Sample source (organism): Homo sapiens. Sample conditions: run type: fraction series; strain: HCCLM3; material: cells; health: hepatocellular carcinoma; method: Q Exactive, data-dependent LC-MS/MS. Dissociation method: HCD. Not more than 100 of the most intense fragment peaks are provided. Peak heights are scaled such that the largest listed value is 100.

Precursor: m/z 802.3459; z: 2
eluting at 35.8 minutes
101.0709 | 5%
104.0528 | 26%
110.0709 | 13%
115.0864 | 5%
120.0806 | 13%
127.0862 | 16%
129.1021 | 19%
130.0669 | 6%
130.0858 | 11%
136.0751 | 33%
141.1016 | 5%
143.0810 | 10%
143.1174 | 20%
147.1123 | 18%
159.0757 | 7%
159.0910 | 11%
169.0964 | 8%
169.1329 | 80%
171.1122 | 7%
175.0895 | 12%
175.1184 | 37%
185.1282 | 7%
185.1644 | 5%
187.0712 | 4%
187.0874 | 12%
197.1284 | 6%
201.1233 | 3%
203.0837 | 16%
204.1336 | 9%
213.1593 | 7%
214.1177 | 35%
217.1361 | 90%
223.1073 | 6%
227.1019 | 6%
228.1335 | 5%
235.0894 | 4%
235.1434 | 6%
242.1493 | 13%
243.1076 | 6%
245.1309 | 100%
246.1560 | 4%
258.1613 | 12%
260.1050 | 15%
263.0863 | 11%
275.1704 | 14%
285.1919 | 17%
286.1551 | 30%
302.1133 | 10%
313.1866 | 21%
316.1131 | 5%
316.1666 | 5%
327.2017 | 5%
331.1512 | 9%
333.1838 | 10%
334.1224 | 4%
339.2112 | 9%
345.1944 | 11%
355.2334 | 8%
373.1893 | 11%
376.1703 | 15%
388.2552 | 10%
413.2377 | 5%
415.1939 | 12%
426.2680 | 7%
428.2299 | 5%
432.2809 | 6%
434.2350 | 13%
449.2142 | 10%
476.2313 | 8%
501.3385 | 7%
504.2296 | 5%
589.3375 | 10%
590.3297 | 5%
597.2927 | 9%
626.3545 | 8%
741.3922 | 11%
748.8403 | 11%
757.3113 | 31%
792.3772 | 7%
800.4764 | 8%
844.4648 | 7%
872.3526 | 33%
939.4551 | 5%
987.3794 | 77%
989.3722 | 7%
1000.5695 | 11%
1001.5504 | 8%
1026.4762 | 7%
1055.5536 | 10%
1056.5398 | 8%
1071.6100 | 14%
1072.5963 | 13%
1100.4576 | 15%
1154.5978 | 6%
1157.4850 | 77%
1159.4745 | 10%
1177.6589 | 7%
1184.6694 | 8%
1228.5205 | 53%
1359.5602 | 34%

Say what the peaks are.
m/z 175.12: y1 +R
m/z 246.16: y2 +A
m/z 333.18: y3 +S
m/z 434.24: y4 +T
m/z 597.29: y5 +Y
m/z 872.35: y7 +DC(cam)
m/z 987.38: y8 +D
m/z 1100.46: y9 +I
m/z 1157.49: y10 +G
m/z 1228.52: y11 +A
m/z 1359.56: y12 +M
m/z 245.13: b2 +LM
m/z 376.17: b3 +M
m/z 504.23: b5 +AG
m/z 217.14: a2
m/z 476.23: a5
m/z 143.12: internal-GI-CO
m/z 159.08: internal-SA
m/z 171.11: internal-GI
m/z 175.09: internal-MA-CO
m/z 203.08: internal-MA
m/z 242.15: internal-AGI
m/z 260.11: internal-MAG
m/z 263.09: internal-MM
m/z 334.12: internal-MMA
m/z 373.19: internal-MAGI
m/z 104.05: imm(M)
m/z 136.08: imm(Y)

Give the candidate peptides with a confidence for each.
1. LMMAGIDDC(cam)YTSAR - high, 99%

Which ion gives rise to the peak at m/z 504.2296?
The identity of the m/z 504.2296 peak is b5: the first 5 residues (LMMAG), charge 1+.